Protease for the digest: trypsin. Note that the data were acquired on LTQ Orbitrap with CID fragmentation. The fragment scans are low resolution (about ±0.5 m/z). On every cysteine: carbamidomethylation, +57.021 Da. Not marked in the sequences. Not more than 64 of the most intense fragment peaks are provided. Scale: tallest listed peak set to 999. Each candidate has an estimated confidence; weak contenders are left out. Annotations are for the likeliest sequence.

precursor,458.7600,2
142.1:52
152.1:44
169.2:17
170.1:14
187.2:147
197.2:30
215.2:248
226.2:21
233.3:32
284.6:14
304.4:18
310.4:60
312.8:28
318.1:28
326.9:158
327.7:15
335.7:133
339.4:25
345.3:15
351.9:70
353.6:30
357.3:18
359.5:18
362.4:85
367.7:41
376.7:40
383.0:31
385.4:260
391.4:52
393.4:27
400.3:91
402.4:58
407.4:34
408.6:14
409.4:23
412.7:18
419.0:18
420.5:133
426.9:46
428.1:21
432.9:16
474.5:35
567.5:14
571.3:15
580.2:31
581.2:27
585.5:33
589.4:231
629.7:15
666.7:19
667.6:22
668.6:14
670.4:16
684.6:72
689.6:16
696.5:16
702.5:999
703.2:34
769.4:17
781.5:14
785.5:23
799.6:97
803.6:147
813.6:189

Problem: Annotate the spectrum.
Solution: a2 (187.2), b2-H2O (197.2), b2 (215.2), y2 (233.3), b3-H2O (310.4), y6++ (351.9), b7++ (400.3), y7++ (402.4), y4 (474.5), y5 (589.4), y6 (702.5), y7-H2O (785.5), b7 (799.6), y7 (803.6)

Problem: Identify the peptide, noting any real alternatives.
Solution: LTLDKLDV [99%]

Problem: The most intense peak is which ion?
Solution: Peak at m/z 702.5, assigned y6: the last 6 residues (LDKLDV), charge 1+.

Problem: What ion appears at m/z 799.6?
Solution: The identity of the m/z 799.6 peak is b7: the first 7 residues (LTLDKLD), charge 1+.

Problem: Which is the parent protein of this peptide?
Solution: Phosphoglycerate kinase 1 (PGK1, P00558), residues 7 to 14 (other genes whose proteins hold it: 1).

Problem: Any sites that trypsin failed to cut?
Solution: Uncut after K5; total 1.